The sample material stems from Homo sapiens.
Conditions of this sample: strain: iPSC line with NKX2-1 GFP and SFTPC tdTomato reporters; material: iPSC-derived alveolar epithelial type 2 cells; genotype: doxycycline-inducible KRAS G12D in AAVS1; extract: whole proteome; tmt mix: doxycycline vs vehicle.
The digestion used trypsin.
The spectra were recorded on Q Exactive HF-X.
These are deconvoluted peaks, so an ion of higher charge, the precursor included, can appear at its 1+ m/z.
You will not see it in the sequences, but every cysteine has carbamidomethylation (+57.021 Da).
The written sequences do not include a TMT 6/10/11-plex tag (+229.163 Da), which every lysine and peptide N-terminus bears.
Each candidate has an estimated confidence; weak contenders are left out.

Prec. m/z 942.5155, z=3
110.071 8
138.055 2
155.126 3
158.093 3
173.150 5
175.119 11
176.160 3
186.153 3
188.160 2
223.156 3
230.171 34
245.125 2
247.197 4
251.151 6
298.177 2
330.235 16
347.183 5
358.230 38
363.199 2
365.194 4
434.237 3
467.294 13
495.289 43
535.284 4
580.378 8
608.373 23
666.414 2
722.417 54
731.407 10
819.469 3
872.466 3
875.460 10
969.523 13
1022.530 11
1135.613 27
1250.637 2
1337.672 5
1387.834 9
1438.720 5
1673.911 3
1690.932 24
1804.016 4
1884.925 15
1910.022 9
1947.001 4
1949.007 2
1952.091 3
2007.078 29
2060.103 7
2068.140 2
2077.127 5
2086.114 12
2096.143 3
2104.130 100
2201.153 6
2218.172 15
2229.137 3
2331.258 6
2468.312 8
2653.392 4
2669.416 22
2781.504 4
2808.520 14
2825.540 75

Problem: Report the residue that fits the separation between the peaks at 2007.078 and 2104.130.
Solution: Spacing 97.052 -> proline (P), residue mass 97.053.

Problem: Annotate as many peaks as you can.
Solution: 175.119 = y1+; 363.199 = y3+; 434.237 = y4+; 535.284 = y5+; 731.407 = y7+; 875.460 = y9+; 1022.530 = y10+; 1135.613 = y11+; 1250.637 = y12+; 1337.672 = y13+; 1438.720 = y14+; 1910.022 = y17+; 2007.078 = y18+; 2104.130 = y19+; 2218.172 = y20+; 2331.258 = y21+; 2468.312 = y22+; 358.230 = b1+; 495.289 = b2+; 608.373 = b3+; 722.417 = b4+; 819.469 = b5+; 1387.834 = b9+; 1690.932 = b12+; 1804.016 = b13+; 158.093 = y1-NH3+; 245.125 = y2-NH3+; 2086.114 = y19-H2O+; 2201.153 = y20-NH3+; 1673.911 = b12-NH3+; 2077.127 = b16-H2O+; 330.235 = a1+; 467.294 = a2+; 580.378 = a3+; 2825.540 = prec+; 223.156 = internal HL-CO; 251.151 = internal HL; 298.177 = internal PVT; 365.194 = internal HLN; 666.414 = internal PPGGK; 110.071 = Imm-H; 230.171 = cleaved tag

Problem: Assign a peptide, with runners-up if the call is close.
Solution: {"QHLNPPGGKTSDIFGSPVTATSR": 0.99}